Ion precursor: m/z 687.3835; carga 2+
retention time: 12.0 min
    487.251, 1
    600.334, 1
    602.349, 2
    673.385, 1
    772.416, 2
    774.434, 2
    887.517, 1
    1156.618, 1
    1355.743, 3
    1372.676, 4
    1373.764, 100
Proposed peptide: KGSDVLTAPSVTAK
Match probability: 90%
Monoisotopic mass: 1372.7562 Da; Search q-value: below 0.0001; Source protein: Type II and III secretion system protein (Amuc_1098, B2UR39); Protein positions: 654-667; Taxon: Akkermansia muciniphila; Precursor neutral mass: 1372.752 Da
Peaks accounted for: {"b5": 487.251, "b6": 600.334, "y6": 602.349, "y7": 673.385, "b8": 772.416, "y8": 774.434, "y9": 887.517, "b12": 1156.618, "parent": 1373.764}

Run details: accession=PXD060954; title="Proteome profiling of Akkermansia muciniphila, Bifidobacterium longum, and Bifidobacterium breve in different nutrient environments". The origin of the sample is Akkermansia muciniphila ATCC BAA-835. Conditions of this sample: strain: ATCC BAA-835; treatment: monoculture; medium: BHI base medium; material: cell pellet; time: 24 h. Proteins were digested with trypsin. The instrument in this experiment was timsTOF Pro.